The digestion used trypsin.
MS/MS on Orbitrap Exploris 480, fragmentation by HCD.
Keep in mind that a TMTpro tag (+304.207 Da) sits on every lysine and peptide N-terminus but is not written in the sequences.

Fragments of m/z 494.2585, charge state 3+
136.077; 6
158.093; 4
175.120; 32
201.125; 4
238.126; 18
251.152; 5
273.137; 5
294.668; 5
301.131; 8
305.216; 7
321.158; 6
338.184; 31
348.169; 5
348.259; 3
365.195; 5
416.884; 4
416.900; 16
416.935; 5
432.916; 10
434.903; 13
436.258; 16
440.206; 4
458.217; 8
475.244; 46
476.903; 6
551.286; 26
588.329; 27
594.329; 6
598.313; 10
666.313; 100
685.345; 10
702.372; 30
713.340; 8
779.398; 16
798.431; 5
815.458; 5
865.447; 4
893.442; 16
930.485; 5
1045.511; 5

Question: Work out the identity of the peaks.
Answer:
175.12	y1
338.18	y2
475.24	y3
238.13	y3^2
588.33	y4
294.67	y4^2
702.37	y5
815.46	y6
930.49	y7
1045.51	y8
436.26	b1
551.29	b2
666.31	b3
779.40	b4
893.44	b5
158.09	y1-NH3
321.16	y2-NH3
458.22	y3-NH3
685.35	y5-NH3
798.43	y6-NH3
865.45	a5
251.15	LH internal
273.14	HY-CO internal
301.13	HY internal
365.20	NLH internal
136.08	imm. Y
305.22	tag ion

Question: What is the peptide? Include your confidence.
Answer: MDDLNLHYR
ID confidence: 0.99
Other contenders: nothing close

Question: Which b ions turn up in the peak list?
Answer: b1, b2, b3, b4 and b5.

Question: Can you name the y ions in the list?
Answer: y1, y2, y3, y4, y5, y6, y7 and y8.

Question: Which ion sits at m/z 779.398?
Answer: The ion b4 accounts for m/z 779.398: the first 4 residues (MDDL), charge 1+.

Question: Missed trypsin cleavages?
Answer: There are none.